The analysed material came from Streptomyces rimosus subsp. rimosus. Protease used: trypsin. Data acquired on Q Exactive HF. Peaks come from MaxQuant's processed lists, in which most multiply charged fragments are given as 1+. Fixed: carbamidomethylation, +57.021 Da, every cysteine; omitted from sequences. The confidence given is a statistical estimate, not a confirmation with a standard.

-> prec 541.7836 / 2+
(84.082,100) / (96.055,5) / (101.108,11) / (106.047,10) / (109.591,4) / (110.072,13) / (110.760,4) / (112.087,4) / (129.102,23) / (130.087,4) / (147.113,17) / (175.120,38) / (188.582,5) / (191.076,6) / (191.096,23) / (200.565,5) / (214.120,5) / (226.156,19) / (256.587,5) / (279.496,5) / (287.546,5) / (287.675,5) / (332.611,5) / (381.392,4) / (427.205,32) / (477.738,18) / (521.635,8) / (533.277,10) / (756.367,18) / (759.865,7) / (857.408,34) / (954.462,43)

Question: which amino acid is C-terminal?
Arginine [R].

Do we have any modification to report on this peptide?
No.

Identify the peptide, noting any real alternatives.
KPTTLDHDR
Confidence: 99%
Other contenders: none

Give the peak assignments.
84.082 = imm(K-NH3), 954.462 = y8, 175.120 = y1, 857.408 = y7, 427.205 = y3, 226.156 = b2, 756.367 = y6, 477.738 = y8(2+), 110.072 = imm(H), 101.108 = a1, 533.277 = p-NH3(2+), 112.087 = imm(R-NH3)

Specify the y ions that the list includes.
y1, y3, y6, y7 and y8.